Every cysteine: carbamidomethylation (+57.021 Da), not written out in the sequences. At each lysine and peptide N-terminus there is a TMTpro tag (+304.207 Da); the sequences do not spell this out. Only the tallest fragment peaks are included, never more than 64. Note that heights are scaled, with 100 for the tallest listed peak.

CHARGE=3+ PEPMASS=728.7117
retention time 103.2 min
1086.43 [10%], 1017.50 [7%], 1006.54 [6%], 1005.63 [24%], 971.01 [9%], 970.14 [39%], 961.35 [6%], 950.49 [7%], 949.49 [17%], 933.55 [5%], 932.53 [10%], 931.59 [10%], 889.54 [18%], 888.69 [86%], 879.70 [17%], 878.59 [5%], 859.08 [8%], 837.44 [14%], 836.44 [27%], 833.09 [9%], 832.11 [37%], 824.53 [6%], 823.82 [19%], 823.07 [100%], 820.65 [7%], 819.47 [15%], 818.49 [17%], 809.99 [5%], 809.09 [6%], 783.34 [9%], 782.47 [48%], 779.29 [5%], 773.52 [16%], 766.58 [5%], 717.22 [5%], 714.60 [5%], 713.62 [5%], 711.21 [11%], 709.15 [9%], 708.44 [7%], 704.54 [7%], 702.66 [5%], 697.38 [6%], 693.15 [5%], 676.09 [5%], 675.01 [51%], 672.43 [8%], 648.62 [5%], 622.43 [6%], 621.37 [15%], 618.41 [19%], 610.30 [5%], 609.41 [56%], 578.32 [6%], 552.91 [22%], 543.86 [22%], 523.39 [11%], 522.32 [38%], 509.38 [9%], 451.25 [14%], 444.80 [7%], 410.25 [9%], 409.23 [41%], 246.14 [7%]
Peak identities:
246.14,y2 +AR
409.23,y3 +Y
522.32,y4 +L
621.37,y5 +V
836.44,y7 +NT
949.49,y8 +L
578.32,b2 +CL
1017.50,b5 +FYE
509.38,b5++
552.91,b6++ +S
618.41,b7++ +M
675.01,b8++ +L
782.47,b10++ +NT
832.11,b11++ +V
888.69,b12++ +L
970.14,b13++ +Y
1005.63,b14++ +A
818.49,y7-H2O
932.53,y8-NH3
1086.43,b6-H2O
609.41,b7-H2O++
773.52,b10-H2O++
823.07,b11-H2O++
879.70,b12-H2O++
697.38,a3
410.25,y3 13C
523.39,y4 13C
622.43,y5 13C
837.44,y7 13C
933.55,y8-NH3 13C
950.49,y8 13C
Best candidate: CLFYESMLNTVLYAR
Certainty: 99%
Modifications: only the fixed ones
Precursor error: +2.4 ppm
Cleavages seen: 10 of 14
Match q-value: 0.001
Specificity: one end was not made by the enzyme

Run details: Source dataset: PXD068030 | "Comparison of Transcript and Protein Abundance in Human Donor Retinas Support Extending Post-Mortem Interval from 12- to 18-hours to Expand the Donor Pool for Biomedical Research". The sample was obtained from Homo sapiens. Conditions of this sample: material: retina (macular punch inferior to fovea); mixed in multiplex: post-mortem interval 12 h and 18 h, 7 donors; fraction: high pH fraction 35% acetonitrile. Digestion: trypsin. Instrument: Orbitrap Eclipse (fragmentation by CID). Expect fragment mass errors of up to 0.5 m/z.